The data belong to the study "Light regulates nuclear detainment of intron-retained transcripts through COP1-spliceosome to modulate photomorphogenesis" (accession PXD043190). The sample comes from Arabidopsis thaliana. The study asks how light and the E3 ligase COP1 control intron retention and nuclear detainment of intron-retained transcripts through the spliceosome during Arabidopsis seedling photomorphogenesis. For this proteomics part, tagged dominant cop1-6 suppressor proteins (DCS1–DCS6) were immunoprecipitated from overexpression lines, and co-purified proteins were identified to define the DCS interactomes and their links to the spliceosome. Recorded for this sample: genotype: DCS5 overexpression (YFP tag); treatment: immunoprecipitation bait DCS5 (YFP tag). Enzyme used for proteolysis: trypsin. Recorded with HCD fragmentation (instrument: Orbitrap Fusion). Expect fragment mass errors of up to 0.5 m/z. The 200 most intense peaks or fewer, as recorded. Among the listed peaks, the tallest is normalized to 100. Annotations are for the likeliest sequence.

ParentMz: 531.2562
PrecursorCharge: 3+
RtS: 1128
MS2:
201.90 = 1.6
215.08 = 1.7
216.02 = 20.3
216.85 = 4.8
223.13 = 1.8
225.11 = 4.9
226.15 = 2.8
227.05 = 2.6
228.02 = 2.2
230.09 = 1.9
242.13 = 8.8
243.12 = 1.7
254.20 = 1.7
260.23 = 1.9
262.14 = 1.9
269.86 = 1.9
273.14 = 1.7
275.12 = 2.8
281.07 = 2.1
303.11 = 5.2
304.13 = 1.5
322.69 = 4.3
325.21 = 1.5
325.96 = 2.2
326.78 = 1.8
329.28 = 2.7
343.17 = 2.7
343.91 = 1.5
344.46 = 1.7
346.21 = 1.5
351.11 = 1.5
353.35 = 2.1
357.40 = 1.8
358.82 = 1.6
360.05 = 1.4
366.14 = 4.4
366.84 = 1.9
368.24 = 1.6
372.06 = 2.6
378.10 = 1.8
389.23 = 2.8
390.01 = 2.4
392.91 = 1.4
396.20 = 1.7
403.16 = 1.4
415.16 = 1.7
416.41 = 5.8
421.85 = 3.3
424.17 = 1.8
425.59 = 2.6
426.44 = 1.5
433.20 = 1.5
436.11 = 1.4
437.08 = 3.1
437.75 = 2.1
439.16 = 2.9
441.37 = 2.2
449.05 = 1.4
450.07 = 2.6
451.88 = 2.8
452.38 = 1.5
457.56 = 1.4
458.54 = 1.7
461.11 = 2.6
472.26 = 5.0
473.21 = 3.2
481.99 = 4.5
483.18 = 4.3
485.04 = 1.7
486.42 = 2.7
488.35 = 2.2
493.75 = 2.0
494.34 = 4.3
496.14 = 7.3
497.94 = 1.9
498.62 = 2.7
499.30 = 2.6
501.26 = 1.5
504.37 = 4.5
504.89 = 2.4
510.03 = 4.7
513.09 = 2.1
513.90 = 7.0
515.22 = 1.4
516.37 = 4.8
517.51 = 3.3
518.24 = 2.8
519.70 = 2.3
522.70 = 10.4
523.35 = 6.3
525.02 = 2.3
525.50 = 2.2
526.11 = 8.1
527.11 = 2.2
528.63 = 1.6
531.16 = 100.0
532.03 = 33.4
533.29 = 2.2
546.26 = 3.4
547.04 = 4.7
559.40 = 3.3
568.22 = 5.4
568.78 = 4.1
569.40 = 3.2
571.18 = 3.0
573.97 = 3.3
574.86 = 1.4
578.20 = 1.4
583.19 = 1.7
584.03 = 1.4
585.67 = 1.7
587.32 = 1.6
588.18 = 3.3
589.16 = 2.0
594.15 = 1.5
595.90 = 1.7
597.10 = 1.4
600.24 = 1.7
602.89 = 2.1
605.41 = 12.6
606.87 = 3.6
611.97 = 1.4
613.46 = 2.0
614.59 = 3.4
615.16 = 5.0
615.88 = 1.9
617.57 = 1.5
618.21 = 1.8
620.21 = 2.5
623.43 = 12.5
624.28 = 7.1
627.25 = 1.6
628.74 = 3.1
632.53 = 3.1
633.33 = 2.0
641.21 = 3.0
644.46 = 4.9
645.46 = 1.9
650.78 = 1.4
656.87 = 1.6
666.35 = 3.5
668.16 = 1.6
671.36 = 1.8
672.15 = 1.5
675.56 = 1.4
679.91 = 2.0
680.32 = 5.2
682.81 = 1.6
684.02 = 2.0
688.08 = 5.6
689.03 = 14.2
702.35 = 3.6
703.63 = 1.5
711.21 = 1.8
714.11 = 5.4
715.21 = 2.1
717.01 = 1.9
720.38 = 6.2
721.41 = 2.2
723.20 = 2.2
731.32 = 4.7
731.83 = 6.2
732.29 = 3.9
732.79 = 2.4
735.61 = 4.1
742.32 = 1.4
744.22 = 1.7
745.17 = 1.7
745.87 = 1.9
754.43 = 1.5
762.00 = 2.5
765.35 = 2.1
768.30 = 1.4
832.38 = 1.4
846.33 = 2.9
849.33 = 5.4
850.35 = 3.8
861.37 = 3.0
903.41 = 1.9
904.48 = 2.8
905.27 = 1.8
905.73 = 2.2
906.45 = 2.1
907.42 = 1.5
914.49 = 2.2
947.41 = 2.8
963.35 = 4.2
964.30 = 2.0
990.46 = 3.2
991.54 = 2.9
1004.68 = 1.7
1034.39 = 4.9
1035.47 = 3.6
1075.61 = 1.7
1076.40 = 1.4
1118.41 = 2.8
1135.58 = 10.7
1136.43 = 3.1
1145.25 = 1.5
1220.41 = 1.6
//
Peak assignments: [(216.02, "b_2"), (689.03, "y_12++"), (605.41, "y_5"), (1135.58, "y_10"), (720.38, "y_6"), (849.33, "y_7"), (1034.39, "y_9"), (504.37, "y_4"), (494.34, "b_9++"), (963.35, "y_8"), (850.35, "y_7 iso1"), (1035.47, "y_9 iso1"), (632.53, "y_11++"), (1136.43, "y_10 iso1"), (389.23, "y_3"), (275.12, "y_2"), (329.28, "b_3"), (721.41, "y_6 iso1"), (964.30, "y_8 iso1")]
Putative peptide: SQLQTANEDTDNKK [near certain]
Molecular formula: C63H106N20O28
Precursor mass error: -1.1 ppm
Matched intensity: 15%
Backbone bonds with an ion: 11 of 13
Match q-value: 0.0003
Observed mass: 1590.747 Da